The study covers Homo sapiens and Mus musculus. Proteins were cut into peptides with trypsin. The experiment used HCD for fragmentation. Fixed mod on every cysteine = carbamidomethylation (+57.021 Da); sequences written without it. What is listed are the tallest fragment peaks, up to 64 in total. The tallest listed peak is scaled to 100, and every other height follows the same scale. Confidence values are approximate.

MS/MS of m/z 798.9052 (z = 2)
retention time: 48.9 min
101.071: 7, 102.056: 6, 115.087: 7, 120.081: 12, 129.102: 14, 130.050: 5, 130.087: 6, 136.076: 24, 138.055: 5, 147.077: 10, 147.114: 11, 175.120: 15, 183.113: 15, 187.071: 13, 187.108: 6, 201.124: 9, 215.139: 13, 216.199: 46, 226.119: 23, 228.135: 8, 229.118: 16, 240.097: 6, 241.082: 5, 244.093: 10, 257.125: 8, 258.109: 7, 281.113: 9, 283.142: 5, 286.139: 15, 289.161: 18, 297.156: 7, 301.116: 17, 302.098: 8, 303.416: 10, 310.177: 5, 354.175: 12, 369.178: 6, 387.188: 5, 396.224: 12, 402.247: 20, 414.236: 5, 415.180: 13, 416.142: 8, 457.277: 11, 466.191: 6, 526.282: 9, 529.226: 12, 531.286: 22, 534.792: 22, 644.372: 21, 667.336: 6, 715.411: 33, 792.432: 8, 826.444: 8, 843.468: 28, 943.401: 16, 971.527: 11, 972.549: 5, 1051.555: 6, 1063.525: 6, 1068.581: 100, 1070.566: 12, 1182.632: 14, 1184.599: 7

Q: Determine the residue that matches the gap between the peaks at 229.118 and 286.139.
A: A gap of 57.021 fits glycine (G), residue mass 57.021.

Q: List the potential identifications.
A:
  LDGENPQQALEINR - 0.99

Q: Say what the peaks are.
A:
175.120: y1
289.161: y2
402.247: y3
531.286: y4
644.372: y5
715.411: y6
843.468: y7
971.527: y8
1068.581: y9
534.792: y9²⁺
1182.632: y10
229.118: b2
286.139: b3
415.180: b4
529.226: b5
826.444: y7-NH3
1051.555: y9-NH3
526.282: y9-NH3²⁺
201.124: a2
387.188: a4
187.071: internal-GE
226.119: internal-PQ
228.135: internal-IN
244.093: internal-EN
257.125: internal-QQ
301.116: internal-GEN
302.098: internal-DGE
354.175: internal-PQQ
416.142: internal-DGEN
667.336: internal-PQQALE
101.071: imm. Q
102.056: imm. E

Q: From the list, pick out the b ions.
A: b2, b3, b4 and b5.

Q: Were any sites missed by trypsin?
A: There are none.

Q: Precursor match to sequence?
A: The theoretical value, m/z 798.9025, yields a relative error of +3.4 ppm.

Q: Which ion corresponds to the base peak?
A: The peak at m/z 1068.581 belongs to y9, i.e. the last 9 residues (PQQALEINR), charge 1+.